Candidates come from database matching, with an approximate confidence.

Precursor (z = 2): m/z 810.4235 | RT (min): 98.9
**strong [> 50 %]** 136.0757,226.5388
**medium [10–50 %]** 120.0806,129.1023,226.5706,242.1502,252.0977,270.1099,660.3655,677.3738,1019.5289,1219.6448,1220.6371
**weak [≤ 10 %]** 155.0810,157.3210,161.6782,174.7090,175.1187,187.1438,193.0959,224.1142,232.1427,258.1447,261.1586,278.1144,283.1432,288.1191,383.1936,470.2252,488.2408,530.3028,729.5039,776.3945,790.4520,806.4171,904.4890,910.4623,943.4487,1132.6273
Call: [+42.0106]-ASSLSLDNLFGLQGR
How sure: 0.99
Molecular formula: C70H114N20O24; Monoisotopic mass: 1618.8315 Da; Precursor error: +0.6 ppm; Intensity explained: 31%; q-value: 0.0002; Measured neutral mass: 1618.832 Da; Residues whose order the peaks leave open: A1-S3, G11-Q13
Interpreted peaks: y1 = 175.12; y2 = 232.14; y5 = 530.30; y6 = 677.37; y7 = 790.45; y8 = 904.49; y9 = 1019.53; y10 = 1132.63; y11 = 1219.64; b3 = 288.12; b5 = 488.24; b3-H2O = 270.11; b4-H2O = 383.19; b5-H2O = 470.23; Imm-F = 120.08

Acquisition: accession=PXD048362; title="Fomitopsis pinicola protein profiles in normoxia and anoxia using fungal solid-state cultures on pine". The sample was sourced from Fomitopsis pinicola. The protease here was trypsin. What were the spectra measured on? Orbitrap Exploris 480.